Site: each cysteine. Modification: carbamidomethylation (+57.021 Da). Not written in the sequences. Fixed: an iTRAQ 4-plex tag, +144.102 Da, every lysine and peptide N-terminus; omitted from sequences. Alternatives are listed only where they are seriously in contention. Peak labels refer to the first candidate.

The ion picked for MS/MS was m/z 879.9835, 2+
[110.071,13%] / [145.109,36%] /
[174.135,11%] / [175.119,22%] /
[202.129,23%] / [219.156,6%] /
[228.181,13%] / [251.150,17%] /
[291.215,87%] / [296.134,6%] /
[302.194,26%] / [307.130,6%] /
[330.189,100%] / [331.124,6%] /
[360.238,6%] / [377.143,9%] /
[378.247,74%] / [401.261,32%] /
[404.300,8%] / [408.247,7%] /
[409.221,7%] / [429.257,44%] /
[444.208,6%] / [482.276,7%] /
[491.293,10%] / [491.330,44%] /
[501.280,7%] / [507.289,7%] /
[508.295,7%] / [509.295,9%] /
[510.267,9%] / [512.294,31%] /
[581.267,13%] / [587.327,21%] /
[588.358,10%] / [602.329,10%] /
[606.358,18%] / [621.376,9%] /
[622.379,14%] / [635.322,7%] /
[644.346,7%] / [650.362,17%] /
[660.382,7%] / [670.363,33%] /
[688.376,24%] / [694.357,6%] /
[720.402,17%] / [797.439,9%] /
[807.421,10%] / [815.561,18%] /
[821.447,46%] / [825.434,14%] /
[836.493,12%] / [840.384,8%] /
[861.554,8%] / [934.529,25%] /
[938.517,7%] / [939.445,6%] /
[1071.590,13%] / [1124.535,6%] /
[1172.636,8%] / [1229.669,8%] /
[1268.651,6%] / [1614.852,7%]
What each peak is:
| m/z | ion |
|---|---|
| 291.215 | y1 |
| 378.247 | y2 |
| 491.330 | y3 |
| 606.358 | y4 |
| 720.402 | y5 |
| 821.447 | y6 |
| 934.529 | y7 |
| 1071.590 | y8 |
| 1172.636 | y9 |
| 1229.669 | y10 |
| 202.129 | b1 |
| 330.189 | b2 |
| 429.257 | b3 |
| 587.327 | b5 |
| 688.376 | b6 |
| 825.434 | b7 |
| 938.517 | b8 |
| 360.238 | y2-H2O |
| 512.294 | b4-H2O |
| 670.363 | b6-H2O |
| 807.421 | b7-H2O |
| 174.135 | a1 |
| 302.194 | a2 |
| 401.261 | a3 |
| 660.382 | a6 |
| 797.439 | a7 |
| 251.150 | int. HL |
| 296.134 | int. GTH |
| 331.124 | int. TND |
| 409.221 | int. GTHL |
| 444.208 | int. LTND |
| 110.071 | imm(H) |
| 145.109 | intact tag |
Best match: GQVTGTHLTNDISK
Conf.: 0.99
Lower-ranked matches: none close
Modified residues: only the fixed ones | Molecular formula: C69[13C]6H127N21[15N]2O25 | Calculated mass: 1757.9515 Da | Error: +0.5 ppm | Intensity explained: 74% | Bond coverage: 13 of 13 | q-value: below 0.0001 | From protein: Sterol-4-alpha-carboxylate 3-dehydrogenase, decarboxylating (Nsdhl, Q9R1J0) | Observed mass: 1757.952 Da | Stretches of unproven order: none

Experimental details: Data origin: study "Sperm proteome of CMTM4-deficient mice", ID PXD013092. This sample is of Mus musculus origin. The sample: material: sperm; itraq mix: Cmtm4 knockout and wild type. Peptides were produced with trypsin as the protease. The mass spectrometer used for acquisition was Q Exactive.